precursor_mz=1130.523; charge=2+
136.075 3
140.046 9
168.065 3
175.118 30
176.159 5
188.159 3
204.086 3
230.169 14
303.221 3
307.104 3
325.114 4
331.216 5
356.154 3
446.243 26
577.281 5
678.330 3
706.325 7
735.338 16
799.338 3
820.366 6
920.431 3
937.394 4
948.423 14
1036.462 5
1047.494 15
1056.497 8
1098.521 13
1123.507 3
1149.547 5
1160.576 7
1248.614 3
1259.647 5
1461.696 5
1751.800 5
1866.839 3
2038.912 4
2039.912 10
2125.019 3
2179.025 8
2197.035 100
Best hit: (+229.16)-TDMENQVIVSDYAQM(+15.99)DR
Confidence: confident, 99%
Mods: a TMT 6/10/11-plex tag on the N-terminus and oxidation on M15
Formula: C90[13C]4H151N24[15N]O35S2
Calculated monoisotopic mass: 2259.0350 Da
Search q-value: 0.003
Species: Nematostella vectensis
Matched peaks:
136.075 3 immonium Y
140.046 9 n/a
168.065 3 n/a
175.118 30 y1
176.159 5 n/a
188.159 3 n/a
204.086 3 n/a
230.169 14 intact tag
303.221 3 a1
307.104 3 n/a
325.114 4 n/a
331.216 5 b1
356.154 3 n/a
446.243 26 b2
577.281 5 b3
678.330 3 a4
706.325 7 b4
735.338 16 y6-CH4SO
799.338 3 y6
820.366 6 b5
920.431 3 a6
937.394 4 y8-CH4SO
948.423 14 b6
1036.462 5 y9-CH4SO
1047.494 15 b7
1056.497 8 n/a
1098.521 13 prec-CH4SO^2
1123.507 3 n/a
1149.547 5 y10-CH4SO
1160.576 7 b8
1248.614 3 y11-CH4SO
1259.647 5 b9
1461.696 5 b11
1751.800 5 n/a
1866.839 3 n/a
2038.912 4 n/a
2039.912 10 n/a
2125.019 3 n/a
2179.025 8 n/a
2197.035 100 n/a

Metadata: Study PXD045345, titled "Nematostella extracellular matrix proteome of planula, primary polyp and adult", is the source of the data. The sample is from Nematostella vectensis. Sample conditions: material: decellularized mesoglea (extracellular matrix). Peptides were produced with trypsin as the protease. MS instrument: Q Exactive.